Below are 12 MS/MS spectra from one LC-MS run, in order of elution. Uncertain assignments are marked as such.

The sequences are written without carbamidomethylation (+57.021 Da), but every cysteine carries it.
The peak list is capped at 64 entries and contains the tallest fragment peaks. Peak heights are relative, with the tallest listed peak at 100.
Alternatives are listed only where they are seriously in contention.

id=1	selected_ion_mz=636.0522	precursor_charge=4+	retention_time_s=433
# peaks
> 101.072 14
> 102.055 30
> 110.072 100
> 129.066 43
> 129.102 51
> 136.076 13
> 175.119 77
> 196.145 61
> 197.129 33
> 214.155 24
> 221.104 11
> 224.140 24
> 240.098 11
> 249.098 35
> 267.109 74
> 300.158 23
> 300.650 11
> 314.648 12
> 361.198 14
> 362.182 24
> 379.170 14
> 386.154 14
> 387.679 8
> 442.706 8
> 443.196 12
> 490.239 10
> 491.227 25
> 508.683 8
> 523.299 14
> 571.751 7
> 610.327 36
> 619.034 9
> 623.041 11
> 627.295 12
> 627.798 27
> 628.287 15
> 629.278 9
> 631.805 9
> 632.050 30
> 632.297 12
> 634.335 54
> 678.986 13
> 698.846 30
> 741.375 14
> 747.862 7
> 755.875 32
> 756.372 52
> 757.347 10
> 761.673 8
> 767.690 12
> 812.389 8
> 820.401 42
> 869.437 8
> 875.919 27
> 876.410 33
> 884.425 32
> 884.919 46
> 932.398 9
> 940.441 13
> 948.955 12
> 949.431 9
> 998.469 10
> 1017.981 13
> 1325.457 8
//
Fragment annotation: a1 at 101.072, E immonium at 102.055, H immonium at 110.072, Y immonium at 136.076, y1 at 175.119, a2 at 214.155, b2-H2O at 224.140, internal-HE-H2O at 249.098, internal-HE at 267.109, b5-NH3++ at 314.648, b3-H2O at 361.198, b3-NH3 at 362.182, b6-NH3++ at 379.170, b6++ at 387.679, b7-H2O++ at 442.706, b7-NH3++ at 443.196, b4-H2O at 490.239, b4-NH3 at 491.227, y4 at 523.299, y5 at 610.327, b5-H2O at 627.295, b5-NH3 at 628.287, p-NH3++++ at 631.805, y10++ at 634.335, y11++ at 698.846, y6 at 741.375, y12++ at 755.875, y12++ 13C at 756.372, y13++ at 820.401, y7 at 869.437, y14-NH3++ at 875.919, y14++ at 884.425, y14++ 13C at 884.919, y15-NH3++ at 940.441, y15++ at 948.955, y8 at 998.469
Proposed peptide: QIHEHEQENELREQMSGYKR [firm]
Modifications: none | Precursor mass error: -1.2 ppm | Explained intensity: 66% | Cleavages seen: 12 of 19 | Protein match: Serine/threonine-protein kinase TAO3 (TAOK3, Q9H2K8) | Species: Homo sapiens

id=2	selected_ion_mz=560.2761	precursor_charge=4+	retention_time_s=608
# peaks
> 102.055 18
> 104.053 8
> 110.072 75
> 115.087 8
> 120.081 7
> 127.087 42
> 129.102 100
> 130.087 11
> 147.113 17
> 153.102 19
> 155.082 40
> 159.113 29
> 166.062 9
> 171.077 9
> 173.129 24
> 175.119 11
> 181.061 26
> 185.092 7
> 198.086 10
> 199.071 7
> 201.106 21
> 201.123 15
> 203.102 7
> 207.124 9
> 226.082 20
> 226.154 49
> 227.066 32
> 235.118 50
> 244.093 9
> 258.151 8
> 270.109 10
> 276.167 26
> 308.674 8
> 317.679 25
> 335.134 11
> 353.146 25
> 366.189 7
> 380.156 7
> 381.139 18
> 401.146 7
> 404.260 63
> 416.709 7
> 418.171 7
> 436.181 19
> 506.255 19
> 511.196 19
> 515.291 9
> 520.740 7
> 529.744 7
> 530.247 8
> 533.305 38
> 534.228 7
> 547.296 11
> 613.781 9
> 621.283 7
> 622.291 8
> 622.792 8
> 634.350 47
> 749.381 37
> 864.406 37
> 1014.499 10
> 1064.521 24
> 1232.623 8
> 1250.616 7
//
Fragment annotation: E immonium at 102.055, M immonium at 104.053, H immonium at 110.072, internal-GP-CO at 127.087, y1-H2O at 129.102, y1-NH3 at 130.087, y1 at 147.113, internal-GP at 155.082, internal-SL-CO at 173.129, internal-SL at 201.123, internal-PH-CO at 207.124, b2-H2O at 226.082, internal-PK at 226.154, b2-NH3 at 227.066, internal-PH at 235.118, b2 at 244.093, y4-H2O++ at 258.151, internal-DGP at 270.109, y5-H2O++ at 308.674, y5++ at 317.679, y6-H2O++ at 366.189, b4-H2O at 380.156, b4-NH3 at 381.139, internal-DGPM at 401.146, y3 at 404.260, b5-H2O at 511.196, y4-H2O at 515.291, b10-NH3++ at 529.744, b10-NH3++ 13C at 530.247, y4 at 533.305, internal-PKPHS at 547.296, b12-H2O++ at 622.291, b12-NH3++ at 622.792, y5 at 634.350, y6 at 749.381, y7 at 864.406, y9 at 1064.521, y11-H2O at 1232.623, y11 at 1250.616
Proposed peptide: QDGPMPKPHSVSLN(deam)DTETRK [good]
Modifications: deamidation on N14 | Precursor mass error: +0.3 ppm | Explained intensity: 74% | Cleavages seen: 9 of 19 | Protein match: Vesicle-associated membrane protein-associated protein A (VAPA, Q9P0L0) | Species: Homo sapiens

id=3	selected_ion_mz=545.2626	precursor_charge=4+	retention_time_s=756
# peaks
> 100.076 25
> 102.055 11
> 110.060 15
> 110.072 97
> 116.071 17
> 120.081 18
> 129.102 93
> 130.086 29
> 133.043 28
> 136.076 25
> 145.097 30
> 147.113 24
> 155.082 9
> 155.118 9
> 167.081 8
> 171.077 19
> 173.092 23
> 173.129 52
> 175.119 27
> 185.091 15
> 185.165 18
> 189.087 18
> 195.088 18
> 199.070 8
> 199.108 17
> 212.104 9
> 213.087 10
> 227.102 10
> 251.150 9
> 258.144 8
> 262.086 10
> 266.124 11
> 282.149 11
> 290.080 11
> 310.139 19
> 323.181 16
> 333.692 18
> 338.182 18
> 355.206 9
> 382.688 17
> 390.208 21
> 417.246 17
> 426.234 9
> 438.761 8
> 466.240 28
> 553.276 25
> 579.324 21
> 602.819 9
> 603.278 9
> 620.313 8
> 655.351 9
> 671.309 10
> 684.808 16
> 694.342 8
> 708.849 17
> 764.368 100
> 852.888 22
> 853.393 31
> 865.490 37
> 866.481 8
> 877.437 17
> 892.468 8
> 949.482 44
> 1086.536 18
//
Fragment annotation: E immonium at 102.055, H immonium at 110.072, C(cam) immonium at 133.043, Y immonium at 136.076, a2 at 145.097, b2-H2O at 155.082, b2 at 173.092, y1 at 175.119, internal-HGK at 323.181, y7++ at 382.688, y4 at 390.208, y9-H2O++ at 466.240, y5 at 553.276, y7 at 764.368, y15++ at 852.888, y15++ 13C at 853.393, y8 at 892.468, y9 at 949.482, y10 at 1086.536
Proposed peptide: ATTSLCESELHGKPNYSAGR [good]
Modifications: only the fixed ones | Precursor mass error: +1.9 ppm | Explained intensity: 43% | Cleavages seen: 9 of 19 | Protein match: Aryl hydrocarbon receptor repressor (AHRR, A9YTQ3) | Species: Homo sapiens

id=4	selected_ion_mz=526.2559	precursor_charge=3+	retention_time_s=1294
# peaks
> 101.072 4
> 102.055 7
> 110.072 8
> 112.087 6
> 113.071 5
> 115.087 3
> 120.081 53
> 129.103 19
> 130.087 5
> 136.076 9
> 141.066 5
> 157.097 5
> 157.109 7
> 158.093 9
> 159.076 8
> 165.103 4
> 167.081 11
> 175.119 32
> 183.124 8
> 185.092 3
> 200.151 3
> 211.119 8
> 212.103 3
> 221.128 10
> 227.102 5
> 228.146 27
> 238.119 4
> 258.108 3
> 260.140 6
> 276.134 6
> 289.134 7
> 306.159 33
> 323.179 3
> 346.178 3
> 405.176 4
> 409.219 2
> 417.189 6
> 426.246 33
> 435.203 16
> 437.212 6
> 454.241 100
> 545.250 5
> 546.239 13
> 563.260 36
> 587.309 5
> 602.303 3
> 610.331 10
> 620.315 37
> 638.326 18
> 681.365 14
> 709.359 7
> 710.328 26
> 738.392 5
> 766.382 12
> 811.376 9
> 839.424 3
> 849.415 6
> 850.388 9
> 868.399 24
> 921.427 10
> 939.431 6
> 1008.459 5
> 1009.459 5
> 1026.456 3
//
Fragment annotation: Q immonium at 101.072, E immonium at 102.055, R-NH3 immonium at 112.087, F immonium at 120.081, internal-SA-H2O at 141.066, internal-PS-CO at 157.097, y1-H2O at 157.109, y1-NH3 at 158.093, internal-SA at 159.076, internal-PS-H2O at 167.081, y1 at 175.119, internal-PS at 185.092, a2 at 200.151, b2-NH3 at 211.119, internal-PE at 227.102, b2 at 228.146, internal-QE at 258.108, internal-FQ at 276.134, y2-NH3 at 289.134, y2 at 306.159, b7-H2O++ at 346.178, internal-FQE at 405.176, y3-H2O at 417.189, a4 at 426.246, y3 at 435.203, b4-NH3 at 437.212, b4 at 454.241, y4-H2O at 545.250, y4-NH3 at 546.239, y4 at 563.260, a6 at 610.331, b6-H2O at 620.315, b6 at 638.326, a7 at 681.365, b7 at 709.359, y5 at 710.328, a8 at 738.392, b8 at 766.382, y6 at 811.376, b9-H2O at 849.415, y7 at 868.399, y8-H2O at 921.427, y8 at 939.431, y9-H2O at 1008.459, y9-H2O 13C at 1009.459, y9 at 1026.456
Proposed peptide: RAPEPSAGTFQEMR [firm]
Modifications: none | Precursor mass error: -0.3 ppm | Explained intensity: 86% | Cleavages seen: 11 of 13 | Protein match: Rho guanine nucleotide exchange factor 40 (ARHGEF40, Q8TER5) | Species: Homo sapiens

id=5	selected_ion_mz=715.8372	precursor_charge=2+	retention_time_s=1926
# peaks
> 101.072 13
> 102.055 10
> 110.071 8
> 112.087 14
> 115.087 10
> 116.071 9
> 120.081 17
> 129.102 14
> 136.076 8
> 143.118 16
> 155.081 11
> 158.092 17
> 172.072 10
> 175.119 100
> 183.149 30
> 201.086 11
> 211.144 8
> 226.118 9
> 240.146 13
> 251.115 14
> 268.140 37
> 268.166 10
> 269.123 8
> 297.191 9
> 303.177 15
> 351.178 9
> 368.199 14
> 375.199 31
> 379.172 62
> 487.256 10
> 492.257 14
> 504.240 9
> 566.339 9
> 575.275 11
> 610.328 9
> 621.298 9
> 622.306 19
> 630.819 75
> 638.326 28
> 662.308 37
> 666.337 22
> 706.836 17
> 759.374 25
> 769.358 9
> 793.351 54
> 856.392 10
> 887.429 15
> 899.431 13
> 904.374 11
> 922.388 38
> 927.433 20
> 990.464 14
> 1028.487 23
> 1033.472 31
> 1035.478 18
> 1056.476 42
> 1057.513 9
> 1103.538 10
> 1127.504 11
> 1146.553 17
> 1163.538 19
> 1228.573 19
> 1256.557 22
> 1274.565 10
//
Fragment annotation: Q immonium at 101.072, E immonium at 102.055, R-NH3 immonium at 112.087, y1-NH3 at 158.092, y1 at 175.119, internal-AE at 201.086, a2 at 240.146, b2-NH3 at 251.115, b2 at 268.140, a3 at 368.199, y3 at 375.199, b3-NH3 at 379.172, b4-NH3 at 492.257, y4 at 504.240, y5 at 575.275, a5 at 610.328, b5-NH3 at 621.298, b5 at 638.326, y6 at 662.308, p-H2O++ at 706.836, b6 at 769.358, y7 at 793.351, b7 at 856.392, y8-H2O at 904.374, y8 at 922.388, b8 at 927.433, a9 at 1028.487, y9 at 1035.478, b9 at 1056.476, b10 at 1127.504, y10 at 1163.538, b11 at 1256.557
Proposed peptide: (pyro)-QRQLEMSAEAER [firm]
Modifications: cyclisation to pyroglutamate on the N-terminus | Precursor mass error: -1.5 ppm | Explained intensity: 60% | Cleavages seen: 10 of 11 | Protein match: Plectin (PLEC, Q15149) | Species: Homo sapiens

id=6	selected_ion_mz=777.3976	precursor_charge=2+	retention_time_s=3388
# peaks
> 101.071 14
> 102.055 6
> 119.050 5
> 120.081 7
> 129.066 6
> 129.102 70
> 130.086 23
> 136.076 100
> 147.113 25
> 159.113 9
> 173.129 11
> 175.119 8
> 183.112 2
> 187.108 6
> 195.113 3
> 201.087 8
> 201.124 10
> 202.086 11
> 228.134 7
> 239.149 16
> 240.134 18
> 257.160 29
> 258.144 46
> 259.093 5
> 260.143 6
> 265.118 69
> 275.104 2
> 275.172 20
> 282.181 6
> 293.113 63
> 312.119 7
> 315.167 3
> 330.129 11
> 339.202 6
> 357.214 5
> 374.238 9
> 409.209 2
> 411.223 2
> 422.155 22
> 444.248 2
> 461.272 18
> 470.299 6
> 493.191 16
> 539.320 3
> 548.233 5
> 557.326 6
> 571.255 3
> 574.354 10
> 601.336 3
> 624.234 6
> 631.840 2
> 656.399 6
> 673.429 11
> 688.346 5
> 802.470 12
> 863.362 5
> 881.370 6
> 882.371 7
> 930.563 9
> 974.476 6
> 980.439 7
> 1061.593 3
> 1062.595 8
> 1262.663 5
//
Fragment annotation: Q immonium at 101.071, E immonium at 102.055, y1-H2O at 129.102, y1-NH3 at 130.086, Y immonium at 136.076, y1 at 147.113, internal-SV-CO at 159.113, internal-LS-CO at 173.129, internal-LS-H2O at 183.112, internal-SV at 187.108, internal-EA at 201.087, internal-LS at 201.124, internal-VQ at 228.134, y2-H2O at 257.160, y2-NH3 at 258.144, internal-EE at 259.093, internal-MK at 260.143, a2 at 265.118, b2-H2O at 275.104, y2 at 275.172, b2 at 293.113, internal-EEA-H2O at 312.119, internal-SVQ at 315.167, internal-EEA at 330.129, y3-NH3 at 357.214, y3 at 374.238, b3 at 422.155, y4-NH3 at 444.248, y4 at 461.272, internal-KEVL at 470.299, b4 at 493.191, y5-NH3 at 557.326, y5 at 574.354, b5 at 624.234, y6-NH3 at 656.399, y6 at 673.429, y7 at 802.470, b7-H2O at 863.362, b7 at 881.370, y8 at 930.563, b8 at 980.439, y9 at 1061.593
Proposed peptide: YEEAMKEVLSVQK [firm]
Modifications: none | Precursor mass error: -0.0 ppm | Explained intensity: 84% | Cleavages seen: 11 of 12 | Protein match: Ankycorbin (RAI14, Q9P0K7) | Species: Homo sapiens

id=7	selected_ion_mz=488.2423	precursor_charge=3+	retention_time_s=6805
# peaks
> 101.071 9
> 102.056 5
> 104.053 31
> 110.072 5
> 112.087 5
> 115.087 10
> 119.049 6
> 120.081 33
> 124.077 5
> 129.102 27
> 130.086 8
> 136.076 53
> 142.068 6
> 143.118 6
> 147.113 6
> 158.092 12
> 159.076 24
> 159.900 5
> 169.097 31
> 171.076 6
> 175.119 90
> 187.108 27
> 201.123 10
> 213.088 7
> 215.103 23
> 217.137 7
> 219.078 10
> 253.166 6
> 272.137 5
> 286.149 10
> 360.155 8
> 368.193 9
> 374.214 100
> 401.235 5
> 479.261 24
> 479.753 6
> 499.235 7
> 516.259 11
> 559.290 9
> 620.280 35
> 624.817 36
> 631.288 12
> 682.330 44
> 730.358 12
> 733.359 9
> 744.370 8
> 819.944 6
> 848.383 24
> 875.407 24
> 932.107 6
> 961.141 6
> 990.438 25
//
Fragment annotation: Q immonium at 101.071, M immonium at 104.053, R-NH3 immonium at 112.087, y1-NH3 at 158.092, y1 at 175.119, a2 at 187.108, b2 at 215.103, internal-RD at 272.137, y2-NH3 at 286.149, y3 at 374.214, internal-MLR at 401.235, internal-DMLR at 516.259, y9++ at 559.290, y5 at 620.280, y10++ at 624.817, y11++ at 682.330, b6 at 730.358, y6 at 733.359, y7 at 848.383
Proposed peptide: VDMLRDIMDAQR [firm]
Modifications: none | Precursor mass error: -1.2 ppm | Explained intensity: 54% | Cleavages seen: 8 of 11 | Protein match: Signal recognition particle receptor subunit alpha (SRPRA, P08240) | Species: Homo sapiens

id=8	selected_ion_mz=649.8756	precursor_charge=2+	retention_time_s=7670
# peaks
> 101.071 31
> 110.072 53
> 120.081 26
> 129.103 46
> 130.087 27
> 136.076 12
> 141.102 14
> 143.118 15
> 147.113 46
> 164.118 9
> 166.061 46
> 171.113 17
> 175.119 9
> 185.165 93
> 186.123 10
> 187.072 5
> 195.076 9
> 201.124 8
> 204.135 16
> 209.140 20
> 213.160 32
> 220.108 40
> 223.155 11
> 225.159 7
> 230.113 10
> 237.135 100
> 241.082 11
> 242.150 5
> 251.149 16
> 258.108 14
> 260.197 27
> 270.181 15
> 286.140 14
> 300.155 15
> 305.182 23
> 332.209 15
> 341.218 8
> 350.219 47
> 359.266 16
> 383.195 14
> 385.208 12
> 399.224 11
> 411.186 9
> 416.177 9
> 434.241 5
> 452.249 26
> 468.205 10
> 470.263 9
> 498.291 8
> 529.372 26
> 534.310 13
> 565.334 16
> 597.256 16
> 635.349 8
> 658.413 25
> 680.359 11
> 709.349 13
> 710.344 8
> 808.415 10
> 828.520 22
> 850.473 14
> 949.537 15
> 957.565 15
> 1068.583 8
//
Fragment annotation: Q immonium at 101.071, y1-H2O at 129.103, y1-NH3 at 130.087, y1 at 147.113, a2 at 185.165, b2 at 213.160, y2 at 260.197, internal-GLV at 270.181, internal-EGL at 300.155, b3 at 341.218, y3 at 359.266, internal-EGLV at 399.224, b4-H2O at 452.249, b4 at 470.263, y5 at 529.372, y10-H2O++ at 534.310, y6 at 658.413, b8-H2O at 808.415, y8 at 828.520, y9 at 957.565
Proposed peptide: VIQEGLEGLVLK selected as M+1 [good]
Modifications: none | Explained intensity: 41% | Cleavages seen: 8 of 11 | Protein match: DNA ligase 3 (LIG3, P49916) | Species: Homo sapiens
Further peaks fit a co-eluting peptide: VHLVGIDIFTGK (2+), giving y2 at 204.135, b2 at 237.135, y3 at 305.182, b3 at 350.219, y5 at 565.334, y6 at 680.359, y8 at 850.473, y9 at 949.537

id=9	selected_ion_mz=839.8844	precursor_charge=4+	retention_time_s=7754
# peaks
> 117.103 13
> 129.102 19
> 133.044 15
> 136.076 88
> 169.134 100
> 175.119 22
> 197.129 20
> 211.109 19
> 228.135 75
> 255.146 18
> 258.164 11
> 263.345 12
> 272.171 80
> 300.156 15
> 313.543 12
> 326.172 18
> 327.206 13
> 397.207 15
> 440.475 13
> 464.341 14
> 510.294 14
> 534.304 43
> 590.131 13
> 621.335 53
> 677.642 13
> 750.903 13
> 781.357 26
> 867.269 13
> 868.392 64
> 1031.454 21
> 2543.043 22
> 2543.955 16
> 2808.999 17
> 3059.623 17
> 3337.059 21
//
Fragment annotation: C(cam) immonium at 133.044, Y immonium at 136.076, internal-PV-CO at 169.134, y1 at 175.119, internal-PV at 197.129, b2-NH3 at 211.109, b2 at 228.135, y2-NH3 at 255.146, y2 at 272.171, internal-VEA at 300.156, internal-PVE at 326.172, b3 at 327.206, internal-PVEA at 397.207, internal-PVEAL at 510.294, y4 at 534.304, y5 at 621.335, y6 at 781.357, y7 at 868.392, y8 at 1031.454
Proposed peptide: VQVQDNEGCPVEALVKDN(deam)GNGTYSCSYVPR [tentative]; else VQVQDNEGCPVEALVKDNGN(deam)GTYSCSYVPR [tentative]; else VQVQDN(deam)EGCPVEALVKDNGNGTYSCSYVPR [speculative]
Protein match: Filamin-A (FLNA, P21333) | Species: Homo sapiens

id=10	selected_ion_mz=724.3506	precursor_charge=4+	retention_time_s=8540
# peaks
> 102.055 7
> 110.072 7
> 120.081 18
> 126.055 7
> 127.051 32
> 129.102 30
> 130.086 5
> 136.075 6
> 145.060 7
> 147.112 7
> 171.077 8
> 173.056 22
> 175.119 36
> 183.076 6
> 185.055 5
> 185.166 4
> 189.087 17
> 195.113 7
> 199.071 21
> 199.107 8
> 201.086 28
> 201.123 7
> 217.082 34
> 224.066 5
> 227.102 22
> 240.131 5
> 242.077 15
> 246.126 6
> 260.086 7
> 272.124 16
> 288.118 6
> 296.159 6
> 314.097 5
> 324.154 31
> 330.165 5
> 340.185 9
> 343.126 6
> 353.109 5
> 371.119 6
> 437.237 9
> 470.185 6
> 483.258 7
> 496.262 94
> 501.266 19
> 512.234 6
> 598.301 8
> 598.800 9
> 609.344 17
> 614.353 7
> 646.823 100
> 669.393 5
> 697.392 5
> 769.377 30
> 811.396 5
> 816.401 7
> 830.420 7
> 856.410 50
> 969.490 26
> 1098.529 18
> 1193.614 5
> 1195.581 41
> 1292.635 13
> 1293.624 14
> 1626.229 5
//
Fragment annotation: E immonium at 102.055, H immonium at 110.072, a2 at 145.060, b2 at 173.056, y1 at 175.119, internal-EA-H2O at 183.076, internal-SE-CO at 189.087, internal-PP at 195.113, internal-SE-H2O at 199.071, internal-PE-CO at 199.107, internal-EA at 201.086, internal-LS at 201.123, internal-SE at 217.082, internal-PE at 227.102, b3-H2O at 242.077, b3 at 260.086, internal-AEA at 272.124, internal-SEA at 288.118, internal-PPE at 324.154, internal-LSE at 330.165, internal-PEL at 340.185, b4-H2O at 371.119, internal-LPPE at 437.237, y4 at 496.262, y10++ at 598.301, y10++ 13C at 598.800, y5 at 609.344, y11++ at 646.823, y6 at 769.377, y7 at 856.410, y8 at 969.490, y9 at 1098.529, y10 at 1195.581, y11 at 1292.635
Proposed peptide: GDSEAEALSEIKDGSLPPELSCIPSHR [good]
Modifications: only the fixed ones | Precursor mass error: -1.1 ppm | Explained intensity: 74% | Cleavages seen: 11 of 26 | Protein match: FK506-binding protein 15 (FKBP15, Q5T1M5) | Species: Homo sapiens

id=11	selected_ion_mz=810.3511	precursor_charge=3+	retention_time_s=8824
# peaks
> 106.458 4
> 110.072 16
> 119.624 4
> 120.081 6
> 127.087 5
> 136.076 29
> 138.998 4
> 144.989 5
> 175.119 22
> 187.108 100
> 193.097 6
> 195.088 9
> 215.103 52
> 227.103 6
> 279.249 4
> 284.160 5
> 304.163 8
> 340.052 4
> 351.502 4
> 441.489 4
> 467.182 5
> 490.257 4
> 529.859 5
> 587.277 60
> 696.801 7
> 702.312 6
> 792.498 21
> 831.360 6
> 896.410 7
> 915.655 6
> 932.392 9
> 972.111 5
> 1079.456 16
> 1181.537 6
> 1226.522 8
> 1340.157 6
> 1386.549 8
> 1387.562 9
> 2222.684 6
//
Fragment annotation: H immonium at 110.072, F immonium at 120.081, Y immonium at 136.076, y1 at 175.119, a2 at 187.108, internal-GH at 195.088, b2 at 215.103, internal-PE at 227.103, y2 at 304.163, y5 at 587.277, y6 at 702.312, y7 at 831.360, y8 at 932.392, y9 at 1079.456, y10 at 1226.522, y11 at 1386.549, y11 13C at 1387.562
Proposed peptide: DVVGYN(deam)SLGHCFFTEDGPEER [good]; else DVVGYNSLGHCFFTEDGPEER selected as M+1 [speculative]
Modifications: deamidation on N6 | Precursor mass error: +1.5 ppm | Explained intensity: 74% | Cleavages seen: 10 of 20 | Protein match: Cell migration-inducing and hyaluronan-binding protein (CEMIP, Q8WUJ3) | Species: Homo sapiens

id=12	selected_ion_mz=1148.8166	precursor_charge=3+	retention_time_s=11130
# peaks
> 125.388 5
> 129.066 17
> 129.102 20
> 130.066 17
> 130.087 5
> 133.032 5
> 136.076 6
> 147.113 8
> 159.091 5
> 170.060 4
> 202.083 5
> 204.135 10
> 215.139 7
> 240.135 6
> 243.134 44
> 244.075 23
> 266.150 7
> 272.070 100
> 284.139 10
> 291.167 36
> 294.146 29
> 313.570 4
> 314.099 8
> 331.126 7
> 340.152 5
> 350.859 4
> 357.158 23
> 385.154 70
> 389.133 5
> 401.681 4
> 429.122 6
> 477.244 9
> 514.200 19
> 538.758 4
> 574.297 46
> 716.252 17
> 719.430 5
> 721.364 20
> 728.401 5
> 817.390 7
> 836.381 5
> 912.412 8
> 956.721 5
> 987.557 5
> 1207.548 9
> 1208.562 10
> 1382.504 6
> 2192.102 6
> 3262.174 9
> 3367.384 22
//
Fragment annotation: internal-AG at 129.066, y1-H2O at 129.102, y1-NH3 at 130.087, Y immonium at 136.076, y1 at 147.113, W immonium at 159.091, internal-SN at 202.083, y2 at 204.135, internal-LE-CO at 215.139, internal-PAA at 240.135, internal-LE at 243.134, a2 at 244.075, b2 at 272.070, internal-PW at 284.139, y3 at 291.167, internal-SNE at 331.126, a3 at 357.158, b3 at 385.154, internal-DSDA at 389.133, y4 at 477.244, b4 at 514.200, y9-NH3++ at 538.758, y5 at 574.297, b6 at 716.252, y6 at 721.364, y7 at 836.381
Proposed peptide: (pyro)-QCLEDSDAGASNEYDSSPAAWNKEDFPWSGK [good]
Modifications: cyclisation to pyroglutamate on the N-terminus | Precursor mass error: +3.5 ppm | Explained intensity: 73% | Cleavages seen: 11 of 30 | Protein match: ATP-dependent DNA helicase Q1 (RECQL, P46063) | Species: Homo sapiens

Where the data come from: The sample analysed here came from Homo sapiens. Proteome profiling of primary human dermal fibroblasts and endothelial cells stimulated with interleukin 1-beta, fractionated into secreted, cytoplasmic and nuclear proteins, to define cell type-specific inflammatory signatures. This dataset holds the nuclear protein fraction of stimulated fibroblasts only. Recorded for this sample: material: fibroblast cells; treatment: interleukin 1-beta; extract: nuclear protein fraction; method: data-dependent LC-MS/MS, Q Exactive, label-free. Proteolytic enzyme: trypsin. Precursor fragmentation: HCD.